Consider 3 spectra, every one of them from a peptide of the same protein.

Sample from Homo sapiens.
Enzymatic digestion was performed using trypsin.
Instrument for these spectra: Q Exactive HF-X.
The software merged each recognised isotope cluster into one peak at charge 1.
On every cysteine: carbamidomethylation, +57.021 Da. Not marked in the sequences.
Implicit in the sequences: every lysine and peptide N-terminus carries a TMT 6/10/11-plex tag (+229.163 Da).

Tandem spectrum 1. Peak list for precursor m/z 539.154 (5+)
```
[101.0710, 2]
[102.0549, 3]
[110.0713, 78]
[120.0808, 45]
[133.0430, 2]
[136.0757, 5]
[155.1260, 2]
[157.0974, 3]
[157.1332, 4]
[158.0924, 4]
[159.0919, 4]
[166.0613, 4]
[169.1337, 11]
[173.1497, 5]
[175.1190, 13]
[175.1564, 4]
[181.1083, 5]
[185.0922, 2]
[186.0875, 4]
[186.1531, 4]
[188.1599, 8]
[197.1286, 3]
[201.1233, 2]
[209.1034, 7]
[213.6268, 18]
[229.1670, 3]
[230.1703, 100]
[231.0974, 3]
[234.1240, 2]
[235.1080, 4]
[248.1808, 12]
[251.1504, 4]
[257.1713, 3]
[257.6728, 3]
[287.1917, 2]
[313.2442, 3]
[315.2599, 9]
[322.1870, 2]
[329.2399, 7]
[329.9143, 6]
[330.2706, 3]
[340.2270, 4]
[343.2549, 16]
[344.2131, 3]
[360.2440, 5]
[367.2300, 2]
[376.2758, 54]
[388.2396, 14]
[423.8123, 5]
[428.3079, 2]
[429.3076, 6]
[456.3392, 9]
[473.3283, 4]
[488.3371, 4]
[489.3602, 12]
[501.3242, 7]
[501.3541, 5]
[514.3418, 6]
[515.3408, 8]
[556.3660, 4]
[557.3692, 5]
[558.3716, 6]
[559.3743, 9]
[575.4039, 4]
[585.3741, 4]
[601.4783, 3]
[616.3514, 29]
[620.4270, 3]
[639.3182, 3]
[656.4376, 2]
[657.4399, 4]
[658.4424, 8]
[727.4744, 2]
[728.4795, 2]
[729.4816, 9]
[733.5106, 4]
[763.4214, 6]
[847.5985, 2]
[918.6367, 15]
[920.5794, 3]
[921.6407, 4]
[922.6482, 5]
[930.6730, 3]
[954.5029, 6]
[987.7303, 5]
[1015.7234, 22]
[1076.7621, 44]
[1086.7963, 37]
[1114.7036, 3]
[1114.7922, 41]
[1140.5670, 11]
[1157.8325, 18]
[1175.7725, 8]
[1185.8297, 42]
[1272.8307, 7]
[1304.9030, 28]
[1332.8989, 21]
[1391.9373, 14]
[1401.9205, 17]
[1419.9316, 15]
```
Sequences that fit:
1) KKAVAFSPVTELKK, 0.95
Explained peaks: {"102.0549": "immonium E", "120.0808": "immonium F", "230.1703": "tag ion", "376.2758": "y1", "423.8123": "y3^2", "488.3371": "y4^2", "658.4424": "b6-17^2", "987.7303": "a3", "1015.7234": "b3", "1086.7963": "a4", "1114.7922": "b4", "1157.8325": "a5", "1175.7725": "y6", "1185.8297": "b5", "1272.8307": "y7", "1304.9030": "a6", "1332.8989": "b6", "1391.9373": "a7", "1401.9205": "b7-18", "1419.9316": "b7"}

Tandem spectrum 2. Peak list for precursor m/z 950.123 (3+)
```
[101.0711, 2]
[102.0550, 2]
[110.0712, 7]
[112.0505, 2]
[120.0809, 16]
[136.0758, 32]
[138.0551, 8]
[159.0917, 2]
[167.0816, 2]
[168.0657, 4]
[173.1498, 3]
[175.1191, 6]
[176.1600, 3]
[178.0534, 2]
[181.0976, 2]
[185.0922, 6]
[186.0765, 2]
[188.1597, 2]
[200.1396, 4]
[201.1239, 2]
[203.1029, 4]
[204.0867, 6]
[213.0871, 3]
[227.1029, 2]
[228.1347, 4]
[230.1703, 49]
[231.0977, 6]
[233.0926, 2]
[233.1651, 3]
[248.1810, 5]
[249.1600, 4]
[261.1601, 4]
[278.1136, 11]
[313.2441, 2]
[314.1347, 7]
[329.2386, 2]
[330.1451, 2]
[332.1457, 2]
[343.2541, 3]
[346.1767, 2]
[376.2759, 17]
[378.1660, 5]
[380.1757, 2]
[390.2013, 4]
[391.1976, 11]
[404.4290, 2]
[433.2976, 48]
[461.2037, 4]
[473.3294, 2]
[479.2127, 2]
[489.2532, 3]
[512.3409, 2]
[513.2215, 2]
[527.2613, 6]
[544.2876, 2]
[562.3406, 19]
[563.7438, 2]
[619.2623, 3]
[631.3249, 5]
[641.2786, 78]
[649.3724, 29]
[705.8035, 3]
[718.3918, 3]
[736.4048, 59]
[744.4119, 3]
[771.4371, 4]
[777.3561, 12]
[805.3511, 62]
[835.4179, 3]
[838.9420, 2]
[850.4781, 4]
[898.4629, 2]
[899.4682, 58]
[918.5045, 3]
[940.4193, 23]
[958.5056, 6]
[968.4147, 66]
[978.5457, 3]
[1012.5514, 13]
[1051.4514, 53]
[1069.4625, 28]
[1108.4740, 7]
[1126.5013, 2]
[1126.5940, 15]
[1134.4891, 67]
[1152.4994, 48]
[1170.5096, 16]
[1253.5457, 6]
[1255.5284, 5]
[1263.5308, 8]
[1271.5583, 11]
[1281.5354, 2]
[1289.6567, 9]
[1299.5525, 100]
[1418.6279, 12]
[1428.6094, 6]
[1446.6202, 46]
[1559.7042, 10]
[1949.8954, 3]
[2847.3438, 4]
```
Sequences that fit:
1) CHDYYTTEFLYNLYSSEGK, 0.99
Explained peaks: {"102.0550": "immonium E", "110.0712": "immonium H", "120.0809": "immonium F", "136.0758": "immonium Y", "185.0922": "int(TT-18)", "200.1396": "int(NL-28)", "203.1029": "int(TT)", "213.0871": "int(TE-18)", "228.1347": "int(NL)", "230.1703": "tag ion", "231.0977": "int(TE)", "233.1651": "int(FL-28)", "261.1601": "int(FL)", "278.1136": "int(YN)", "314.1347": "int(TTE-18)", "332.1457": "int(TTE)", "376.2759": "y1", "378.1660": "int(TEF)", "390.2013": "b1", "391.1976": "int(LYN)", "433.2976": "y2", "479.2127": "int(TTEF)", "527.2613": "b2", "562.3406": "y3", "641.2786": "b8-18^2", "649.3724": "y4", "718.3918": "y5-18", "736.4048": "y5", "777.3561": "a4", "805.3511": "b4", "899.4682": "y6", "940.4193": "a5", "968.4147": "b5", "1012.5514": "y7", "1051.4514": "b6-18", "1069.4625": "b6", "1126.5940": "y8", "1152.4994": "b7-18", "1170.5096": "b7", "1271.5583": "a8", "1281.5354": "b8-18", "1289.6567": "y9", "1299.5525": "b8", "1418.6279": "a9", "1428.6094": "b9-18", "1446.6202": "b9", "1559.7042": "b10", "1949.8954": "b13"}

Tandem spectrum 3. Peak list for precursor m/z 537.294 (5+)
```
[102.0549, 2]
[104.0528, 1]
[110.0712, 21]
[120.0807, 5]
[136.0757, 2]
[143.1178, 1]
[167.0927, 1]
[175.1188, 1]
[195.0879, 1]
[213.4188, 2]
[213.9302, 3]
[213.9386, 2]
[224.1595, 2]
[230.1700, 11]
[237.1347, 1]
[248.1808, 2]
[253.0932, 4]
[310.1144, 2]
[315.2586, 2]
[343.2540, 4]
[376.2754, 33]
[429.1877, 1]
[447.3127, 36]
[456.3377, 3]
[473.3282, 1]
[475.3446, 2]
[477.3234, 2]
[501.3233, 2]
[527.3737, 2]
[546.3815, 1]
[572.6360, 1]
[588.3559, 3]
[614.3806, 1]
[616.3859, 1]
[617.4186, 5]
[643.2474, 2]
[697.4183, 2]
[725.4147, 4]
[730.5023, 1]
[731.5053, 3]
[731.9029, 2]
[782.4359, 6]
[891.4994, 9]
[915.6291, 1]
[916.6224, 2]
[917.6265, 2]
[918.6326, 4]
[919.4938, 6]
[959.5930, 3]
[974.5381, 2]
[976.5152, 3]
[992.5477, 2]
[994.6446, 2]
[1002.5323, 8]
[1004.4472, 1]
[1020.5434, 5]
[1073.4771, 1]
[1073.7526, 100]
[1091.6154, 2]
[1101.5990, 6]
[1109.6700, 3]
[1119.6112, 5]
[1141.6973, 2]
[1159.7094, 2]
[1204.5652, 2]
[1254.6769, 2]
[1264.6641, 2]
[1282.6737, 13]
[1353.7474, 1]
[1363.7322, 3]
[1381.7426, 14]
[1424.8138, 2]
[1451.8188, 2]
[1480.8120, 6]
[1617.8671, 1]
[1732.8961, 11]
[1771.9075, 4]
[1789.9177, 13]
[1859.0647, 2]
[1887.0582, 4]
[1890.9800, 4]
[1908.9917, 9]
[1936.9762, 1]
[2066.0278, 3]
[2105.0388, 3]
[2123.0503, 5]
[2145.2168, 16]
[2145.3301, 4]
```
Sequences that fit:
1) TGISHGHTVYVVHDGFEGLAK, 0.99
Explained peaks: {"102.0549": "immonium E", "110.0712": "immonium H", "120.0807": "immonium F", "136.0757": "immonium Y", "167.0927": "int(HG-28)", "195.0879": "int(HG)", "224.1595": "y2^2", "230.1700": "tag ion", "237.1347": "int(VH)", "253.0932": "int(HD)", "310.1144": "int(HDG)", "376.2754": "y1", "447.3127": "y2", "473.3282": "a3", "501.3233": "b3", "588.3559": "b4", "617.4186": "y4", "697.4183": "a5", "725.4147": "b5", "731.9029": "b12-18^2", "782.4359": "b6", "891.4994": "a7", "919.4938": "b7", "992.5477": "a8", "1002.5323": "b8-18", "1020.5434": "b8", "1091.6154": "a9", "1101.5990": "b9-18", "1119.6112": "b9", "1254.6769": "a10", "1264.6641": "b10-18", "1282.6737": "b10", "1353.7474": "a11", "1363.7322": "b11-18", "1381.7426": "b11", "1480.8120": "b12", "1617.8671": "b13", "1732.8961": "b14", "1771.9075": "b15-18", "1789.9177": "b15", "1908.9917": "a16", "1936.9762": "b16", "2066.0278": "b17", "2105.0388": "b18-18", "2123.0503": "b18"}

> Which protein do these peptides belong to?
ATP-dependent 6-phosphofructokinase, liver type (PFKL, P17858).

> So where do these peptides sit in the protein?
TGISHGHTVYVVHDGFEGLAK (424-444), CHDYYTTEFLYNLYSSEGK (630-648), KKAVAFSPVTELKK (714-727).

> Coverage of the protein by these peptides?
The covered part amounts to 54 of 780 residues (7%).